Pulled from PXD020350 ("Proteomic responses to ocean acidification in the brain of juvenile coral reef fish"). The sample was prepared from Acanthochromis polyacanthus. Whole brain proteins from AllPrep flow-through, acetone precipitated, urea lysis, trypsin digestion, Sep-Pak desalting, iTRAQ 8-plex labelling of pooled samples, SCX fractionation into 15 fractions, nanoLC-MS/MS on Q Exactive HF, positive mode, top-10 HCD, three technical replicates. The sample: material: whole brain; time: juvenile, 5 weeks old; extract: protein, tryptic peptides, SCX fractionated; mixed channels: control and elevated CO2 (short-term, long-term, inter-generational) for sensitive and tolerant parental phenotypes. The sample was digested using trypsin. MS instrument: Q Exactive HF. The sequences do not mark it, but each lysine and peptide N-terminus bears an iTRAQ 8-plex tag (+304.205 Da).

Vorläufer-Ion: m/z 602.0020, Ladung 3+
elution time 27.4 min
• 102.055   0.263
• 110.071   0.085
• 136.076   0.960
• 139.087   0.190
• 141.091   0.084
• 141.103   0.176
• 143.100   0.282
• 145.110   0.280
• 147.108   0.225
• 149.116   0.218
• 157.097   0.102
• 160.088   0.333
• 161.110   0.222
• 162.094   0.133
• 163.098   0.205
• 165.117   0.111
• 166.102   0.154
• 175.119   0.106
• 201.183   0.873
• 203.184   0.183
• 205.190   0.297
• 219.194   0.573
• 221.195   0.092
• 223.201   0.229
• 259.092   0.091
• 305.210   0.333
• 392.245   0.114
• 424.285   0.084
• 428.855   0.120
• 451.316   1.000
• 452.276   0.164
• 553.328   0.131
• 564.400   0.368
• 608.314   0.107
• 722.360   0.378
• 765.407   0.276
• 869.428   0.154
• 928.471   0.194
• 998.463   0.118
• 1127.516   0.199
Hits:
- SSENFEELLK [high, 99%]
Mods: only the fixed ones
Calculated mass: 1802.9876 Da
Cleavages seen: 8 of 9
Precursor neutral mass: 1802.984 Da
Order taken from the database: S2-E3
Fragment assignments: y1 at 451.316 | y2 at 564.400 | b1 at 392.245 | b3 at 608.314 | b4 at 722.360 | b5 at 869.428 | b6 at 998.463 | b7 at 1127.516 | imm. E at 102.055 | tag ion at 305.210